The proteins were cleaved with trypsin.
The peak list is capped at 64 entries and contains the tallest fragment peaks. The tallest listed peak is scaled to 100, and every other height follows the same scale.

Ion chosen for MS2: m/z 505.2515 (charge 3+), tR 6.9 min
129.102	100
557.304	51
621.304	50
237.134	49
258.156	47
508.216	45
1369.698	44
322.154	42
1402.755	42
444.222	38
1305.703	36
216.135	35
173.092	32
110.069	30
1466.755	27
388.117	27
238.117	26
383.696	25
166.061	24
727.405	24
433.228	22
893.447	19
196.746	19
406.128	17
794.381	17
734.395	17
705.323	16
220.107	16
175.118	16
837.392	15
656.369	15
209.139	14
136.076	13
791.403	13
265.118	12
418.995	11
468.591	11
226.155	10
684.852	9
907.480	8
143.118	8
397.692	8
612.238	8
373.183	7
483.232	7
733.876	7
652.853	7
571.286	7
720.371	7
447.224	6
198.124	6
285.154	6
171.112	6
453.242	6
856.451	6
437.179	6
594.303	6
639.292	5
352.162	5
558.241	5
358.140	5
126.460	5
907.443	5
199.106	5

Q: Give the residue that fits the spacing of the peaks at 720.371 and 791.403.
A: Gap of 71.032 observed, consistent with residue mass 71.037 for alanine (A).

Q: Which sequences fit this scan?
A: {"VHDNKEAVIADM[+15.9949]R": "99%"}

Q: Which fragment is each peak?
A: 110.069 [H immonium], 175.118 [y1], 209.139 [a2], 237.134 [b2], 258.156 [y2-64], 322.154 [y2], 352.162 [b3], 373.183 [y3-64], 397.692 [b7(2+)], 437.179 [y3], 444.222 [y4-64], 447.224 [b8(2+)], 508.216 [y4], 557.304 [y5-64], 594.303 [b5], 621.304 [y5], 656.369 [y6-64], 705.323 [b6-18], 720.371 [y6], 727.405 [y7-64], 791.403 [y7], 794.381 [b7], 856.451 [y8-64], 893.447 [b8]

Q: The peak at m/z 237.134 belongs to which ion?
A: The ion observed at m/z 237.134 is b2. It represents the first 2 residues (VH), charge 1+.

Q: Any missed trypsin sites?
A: Cleavage did not occur after K5; the total is 1.

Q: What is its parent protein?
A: Uncharacterized protein (SMACR_09746, A0A8S8ZDP1), residues 78 to 90.